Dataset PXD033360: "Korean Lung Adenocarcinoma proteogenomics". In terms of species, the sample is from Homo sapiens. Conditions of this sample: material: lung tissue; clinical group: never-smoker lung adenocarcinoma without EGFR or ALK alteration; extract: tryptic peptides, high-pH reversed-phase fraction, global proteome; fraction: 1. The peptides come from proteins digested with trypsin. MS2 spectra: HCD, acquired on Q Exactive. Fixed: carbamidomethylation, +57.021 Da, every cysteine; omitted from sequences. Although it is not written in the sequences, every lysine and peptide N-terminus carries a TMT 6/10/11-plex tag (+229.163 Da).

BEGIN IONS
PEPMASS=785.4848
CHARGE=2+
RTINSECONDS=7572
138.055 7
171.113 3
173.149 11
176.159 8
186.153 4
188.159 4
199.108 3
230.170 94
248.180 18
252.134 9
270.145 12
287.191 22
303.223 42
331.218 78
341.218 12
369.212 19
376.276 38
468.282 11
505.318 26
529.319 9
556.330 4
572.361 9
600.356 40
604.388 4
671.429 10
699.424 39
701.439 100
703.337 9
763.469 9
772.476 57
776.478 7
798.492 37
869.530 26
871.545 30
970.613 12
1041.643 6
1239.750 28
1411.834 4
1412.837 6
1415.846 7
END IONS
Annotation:
376.28,y(1)
505.32,y(2)
604.39,y(3)
701.44,y(4)
772.48,y(5)
871.55,y(6)
970.61,y(7)
1041.64,y(8)
1239.75,y(10)
331.22,b(1)
529.32,b(3)
600.36,b(4)
699.42,b(5)
798.49,b(6)
869.53,b(7)
303.22,a(1)
572.36,a(4)
671.43,a(5)
776.48,p-H2O++
171.11,int(AV)
199.11,int(PT)
252.13,int(PTA-H2O)
270.15,int(PTA)
341.22,int(AVVA)
369.21,int(PTAV)
468.28,int(PTAVV)
230.17,cleaved tag
Sequence: TPTAVVAPVEK
Confidence: 99%
Also possible: none in contention
Mods: only the fixed ones; Molecular formula: C66[13C]8H126N14[15N]2O20; Mass error: +0.5 ppm; Share of listed intensity explained: 87%; Cleavages seen: 9 of 10; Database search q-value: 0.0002; Neutral mass: 1568.955 Da; Order not shown by the fragments: P2-T3